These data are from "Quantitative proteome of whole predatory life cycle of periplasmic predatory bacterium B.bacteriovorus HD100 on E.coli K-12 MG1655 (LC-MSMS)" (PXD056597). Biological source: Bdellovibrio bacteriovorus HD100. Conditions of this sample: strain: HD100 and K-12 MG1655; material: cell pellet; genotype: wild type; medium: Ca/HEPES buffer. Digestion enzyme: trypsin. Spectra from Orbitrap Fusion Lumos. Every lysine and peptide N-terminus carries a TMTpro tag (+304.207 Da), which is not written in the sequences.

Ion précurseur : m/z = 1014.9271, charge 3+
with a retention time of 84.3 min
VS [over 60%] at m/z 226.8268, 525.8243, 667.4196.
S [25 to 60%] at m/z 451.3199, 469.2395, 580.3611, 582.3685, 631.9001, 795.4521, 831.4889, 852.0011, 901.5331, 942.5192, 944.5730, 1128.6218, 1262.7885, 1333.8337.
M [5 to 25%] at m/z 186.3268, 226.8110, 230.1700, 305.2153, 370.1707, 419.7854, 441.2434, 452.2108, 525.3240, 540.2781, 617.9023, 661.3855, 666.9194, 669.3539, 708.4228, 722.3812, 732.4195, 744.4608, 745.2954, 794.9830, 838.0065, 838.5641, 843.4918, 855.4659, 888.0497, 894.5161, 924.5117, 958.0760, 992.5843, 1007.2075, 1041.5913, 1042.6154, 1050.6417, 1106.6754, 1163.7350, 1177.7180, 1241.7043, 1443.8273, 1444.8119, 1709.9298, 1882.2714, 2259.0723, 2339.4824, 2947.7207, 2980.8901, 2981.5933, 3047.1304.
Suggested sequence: TKPDIVAPGTNVLSVFSQEK (0.99)
Mods: only the fixed ones
Elemental formula: C119[13C]21H231N27[15N]6O40
Calculated mass: 3041.7583 Da
Precursor mass error: +0.4 ppm
Explained intensity: 70%
Bond coverage: 16 of 19
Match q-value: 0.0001
From protein: Subtilisin-like serine protease (Bd2321, Q6MKR4)
Residues: 478-497
Taxon: Bdellovibrio bacteriovorus
Peak labels: intact tag 305.2153, internal-PGTN 370.1707, b2²⁺ 419.7854, y1 451.3199, internal-PGTNV 469.2395, b4²⁺ 525.8243, y2 580.3611, b5²⁺ 582.3685, b6²⁺ 631.9001, b7²⁺ 667.4196, y3 708.4228, b9²⁺ 744.4608, b10²⁺ 794.9830, y4 795.4521, b2 838.5641, b11-NH3²⁺ 843.4918, b11²⁺ 852.0011, y13²⁺ 855.4659, b12²⁺ 901.5331, y5-H2O 924.5117, y5 942.5192, b13²⁺ 958.0760, b14-H2O²⁺ 992.5843, y6 1041.5913, b15-NH3²⁺ 1042.6154, b4 1050.6417, y7 1128.6218, b5 1163.7350, y8 1241.7043, b6 1262.7885, b7 1333.8337, y13 1709.9298